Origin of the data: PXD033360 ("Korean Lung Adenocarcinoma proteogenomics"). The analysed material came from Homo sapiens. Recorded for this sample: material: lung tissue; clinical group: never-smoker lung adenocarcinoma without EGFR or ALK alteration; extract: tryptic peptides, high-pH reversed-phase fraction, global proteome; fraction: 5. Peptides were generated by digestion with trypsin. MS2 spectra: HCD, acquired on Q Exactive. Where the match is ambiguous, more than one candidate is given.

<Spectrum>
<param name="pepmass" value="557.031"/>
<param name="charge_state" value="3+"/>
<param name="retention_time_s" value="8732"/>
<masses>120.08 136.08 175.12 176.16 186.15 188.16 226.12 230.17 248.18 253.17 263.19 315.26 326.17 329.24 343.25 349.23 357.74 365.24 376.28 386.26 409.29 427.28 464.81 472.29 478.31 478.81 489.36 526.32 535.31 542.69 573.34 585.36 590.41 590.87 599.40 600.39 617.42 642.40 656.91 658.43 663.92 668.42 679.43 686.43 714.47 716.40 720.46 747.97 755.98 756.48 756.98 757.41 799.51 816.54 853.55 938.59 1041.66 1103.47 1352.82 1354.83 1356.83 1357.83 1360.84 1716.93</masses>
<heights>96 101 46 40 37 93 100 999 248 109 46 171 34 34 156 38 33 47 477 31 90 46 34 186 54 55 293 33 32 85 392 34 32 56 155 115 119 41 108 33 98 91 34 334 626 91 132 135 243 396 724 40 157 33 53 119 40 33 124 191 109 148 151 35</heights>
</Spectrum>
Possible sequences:
* [TMT6plex]-LETLLRPQLK[TMT6plex] (prob. 0.99)
Modified residues: a TMT 6/10/11-plex tag on the N-terminus and a TMT 6/10/11-plex tag on K10
Chemical formula: C71[13C]8H139N17[15N]2O19
Calculated mass: 1668.0704 Da
Bonds covered: 9 of 9
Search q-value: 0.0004
Protein: Synaptojanin-2 (SYNJ2, O15056)
Position in protein: 349-358
Precursor neutral mass: 1668.071 Da
Fragment ions:
int PQ	226.12
tag ion	230.17
a1	315.26
b1	343.25
y4-NH3++	349.23
y4++	357.74
y1	376.28
y5-NH3++	427.28
b2	472.29
b6++	478.31
b6++ isotope	478.81
y2	489.36
b3	573.34
b8++	590.87
y8++	599.40
y3-NH3	600.39
y3	617.42
a4	658.43
y9++	663.92
b4-H2O	668.42
b4	686.43
y4	714.47
b5	799.51
y5-NH3	853.55
b6-NH3	938.59